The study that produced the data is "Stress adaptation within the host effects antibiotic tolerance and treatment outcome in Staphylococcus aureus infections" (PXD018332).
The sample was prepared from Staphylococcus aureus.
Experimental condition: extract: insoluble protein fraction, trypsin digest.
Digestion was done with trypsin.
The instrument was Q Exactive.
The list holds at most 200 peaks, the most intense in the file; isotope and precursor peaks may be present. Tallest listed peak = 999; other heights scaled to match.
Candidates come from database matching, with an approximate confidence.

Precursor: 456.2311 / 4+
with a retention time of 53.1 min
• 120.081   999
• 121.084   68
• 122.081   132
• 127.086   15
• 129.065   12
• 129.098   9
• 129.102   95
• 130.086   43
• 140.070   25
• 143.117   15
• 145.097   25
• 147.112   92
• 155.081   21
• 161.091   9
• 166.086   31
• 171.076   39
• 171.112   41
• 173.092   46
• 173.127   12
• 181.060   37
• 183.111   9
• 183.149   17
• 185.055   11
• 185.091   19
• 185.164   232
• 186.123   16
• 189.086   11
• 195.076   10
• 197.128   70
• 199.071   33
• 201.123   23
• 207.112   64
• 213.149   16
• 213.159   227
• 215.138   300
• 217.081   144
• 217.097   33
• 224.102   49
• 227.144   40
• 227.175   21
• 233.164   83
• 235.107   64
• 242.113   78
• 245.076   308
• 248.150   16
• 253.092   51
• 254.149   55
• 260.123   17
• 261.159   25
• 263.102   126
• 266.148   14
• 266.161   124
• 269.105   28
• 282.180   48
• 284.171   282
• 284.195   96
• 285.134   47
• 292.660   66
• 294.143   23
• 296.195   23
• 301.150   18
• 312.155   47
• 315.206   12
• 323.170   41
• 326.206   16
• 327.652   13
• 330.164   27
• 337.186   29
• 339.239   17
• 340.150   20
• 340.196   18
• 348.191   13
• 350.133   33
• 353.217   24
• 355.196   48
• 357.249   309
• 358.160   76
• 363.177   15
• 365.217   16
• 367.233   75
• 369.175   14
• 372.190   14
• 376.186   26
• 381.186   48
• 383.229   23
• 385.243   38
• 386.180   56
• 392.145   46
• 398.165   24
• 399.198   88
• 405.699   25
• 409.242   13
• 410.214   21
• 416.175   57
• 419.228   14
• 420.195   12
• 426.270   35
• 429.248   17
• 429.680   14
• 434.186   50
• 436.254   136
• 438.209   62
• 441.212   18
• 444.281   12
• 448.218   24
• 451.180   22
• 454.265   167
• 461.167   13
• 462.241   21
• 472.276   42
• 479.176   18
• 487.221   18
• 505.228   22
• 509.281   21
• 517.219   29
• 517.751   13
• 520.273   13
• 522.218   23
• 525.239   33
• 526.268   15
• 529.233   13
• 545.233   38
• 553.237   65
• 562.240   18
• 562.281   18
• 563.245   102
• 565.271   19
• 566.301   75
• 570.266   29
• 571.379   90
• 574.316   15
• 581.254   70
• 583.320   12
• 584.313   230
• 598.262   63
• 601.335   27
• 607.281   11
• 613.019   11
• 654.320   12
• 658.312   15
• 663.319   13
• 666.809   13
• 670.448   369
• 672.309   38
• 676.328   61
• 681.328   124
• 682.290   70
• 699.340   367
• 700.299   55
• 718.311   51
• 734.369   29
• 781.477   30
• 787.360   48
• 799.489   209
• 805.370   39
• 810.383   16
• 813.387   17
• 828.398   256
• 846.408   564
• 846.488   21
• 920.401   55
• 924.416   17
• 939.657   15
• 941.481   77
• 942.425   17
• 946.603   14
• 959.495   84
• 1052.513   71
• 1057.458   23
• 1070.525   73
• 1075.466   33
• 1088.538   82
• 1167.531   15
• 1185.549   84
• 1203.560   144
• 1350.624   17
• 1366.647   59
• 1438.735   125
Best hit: IVATSFDEIFDGKDHK, probability 99%
Mods: none
Molecular formula: C82H124N20O27
Theoretical neutral mass: 1820.8945 Da
Precursor error: +0.4 ppm
Matched intensity: 60%
Organism: Staphylococcus aureus
Residues whose order the peaks leave open: I1-V2, G12-K13
Explained peaks:
- 120.081: imm F
- 846.408: y7
- 699.340: y6
- 245.076: internal DE
- 284.171: y2
- 828.398: y7-H2O
- 185.164: a2
- 584.313: y5
- 213.159: b2
- 454.265: b5-H2O
- 217.081: internal DE-CO
- 1203.560: y10
- 263.102: internal FD
- 266.161: y2-H2O
- 681.328: y6-H2O
- 284.195: b3
- 129.102: y1-H2O
- 147.112: y1
- 399.198: y3
- 1185.549: y10-H2O
- 959.495: y8
- 233.164: internal IF-CO
- 1088.538: y9
- 242.113: internal ATS-H2O
- 941.481: y8-H2O
- 358.160: internal DEI
- 566.301: y5-H2O
- 367.233: b4-H2O
- 1070.525: y9-H2O
- 121.084: imm F isotope
- 292.660: y5++
- 235.107: internal SF
- 207.112: internal SF-CO
- 438.209: internal GKDH
- 416.175: internal DGKD
- 253.092: internal DH
- 381.186: y3-H2O
- 173.092: internal AT
- 392.145: internal FDE
- 130.086: y1-NH3
- 472.276: b5
- 171.112: internal VA
- 805.370: y14++
- 171.076: internal TS-H2O
- 385.243: b4
- 217.097: internal SF-H2O
- 350.133: internal SFD
- 734.369: b7
- 601.335: b6-H2O
- 376.186: internal IFD
- 145.097: internal AT-CO
- 261.159: internal IF
- 448.218: internal FDGK
- 451.180: internal TSFD
- 505.228: internal FDEI
- 155.081: internal AT-H2O
- 509.281: y4-H2O
- 340.150: internal DEI-H2O
- 479.176: internal SFDE
- 301.150: internal DGK
- 1350.624: y11
- 260.123: internal ATS
- 186.123: internal GK
- 143.117: internal VA-CO
- 666.809: y11-H2O++
- 444.281: a5
- 189.086: internal TS
- 161.091: internal TS-CO
Looks chimeric with: IEVTIPLK/2 at m/z 456.79, with y3 357.249, y5 571.379, y6 670.448, y7 799.489